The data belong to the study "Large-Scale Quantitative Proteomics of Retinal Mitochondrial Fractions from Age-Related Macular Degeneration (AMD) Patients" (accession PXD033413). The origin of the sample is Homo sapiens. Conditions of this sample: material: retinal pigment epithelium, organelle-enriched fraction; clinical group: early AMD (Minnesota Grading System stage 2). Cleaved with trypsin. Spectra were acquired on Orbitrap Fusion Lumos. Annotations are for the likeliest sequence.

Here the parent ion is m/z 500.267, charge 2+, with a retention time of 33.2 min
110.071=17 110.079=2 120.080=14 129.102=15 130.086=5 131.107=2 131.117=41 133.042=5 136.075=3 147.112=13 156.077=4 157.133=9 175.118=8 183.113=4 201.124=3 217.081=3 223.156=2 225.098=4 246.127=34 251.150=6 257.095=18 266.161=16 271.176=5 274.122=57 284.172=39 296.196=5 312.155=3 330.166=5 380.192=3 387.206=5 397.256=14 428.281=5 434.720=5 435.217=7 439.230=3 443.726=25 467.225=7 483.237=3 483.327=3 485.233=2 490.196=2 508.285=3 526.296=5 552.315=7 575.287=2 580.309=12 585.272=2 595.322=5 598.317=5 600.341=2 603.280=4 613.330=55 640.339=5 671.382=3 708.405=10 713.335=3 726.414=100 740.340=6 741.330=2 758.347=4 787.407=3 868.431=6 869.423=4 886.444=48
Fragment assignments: 110.071 is H immonium | 129.102 is y1-H2O | 130.086 is y1-NH3 | 133.042 is C(cam) immonium | 147.112 is y1 | 183.113 is int. LS-H2O | 201.124 is int. LS | 217.081 is int. SE | 223.156 is int. IH-CO | 246.127 is a2 | 251.150 is int. IH | 266.161 is y2-H2O | 274.122 is b2 | 284.172 is y2 | 312.155 is int. LSE-H2O | 330.166 is int. LSE | 380.192 is int. EIH | 387.206 is b3 | 397.256 is y3 | 434.720 is y7-H2O^2 | 435.217 is y7-NH3^2 | 443.726 is y7^2 | 467.225 is int. SEIH | 490.196 is int. C(cam)LSE | 508.285 is y4-H2O | 526.296 is y4 | 575.287 is a5 | 585.272 is b5-H2O | 595.322 is y5-H2O | 603.280 is b5 | 613.330 is y5 | 708.405 is y6-H2O | 726.414 is y6 | 868.431 is y7-H2O | 869.423 is y7-NH3 | 886.444 is y7
Call: LC(cam)LSEIHK, 0.99
Mods: carbamidomethylation on C2; Chemical formula: C43H74N12O13S; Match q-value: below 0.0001; Species: Homo sapiens; Measured neutral mass: 998.519 Da; Residues the ladder does not order: none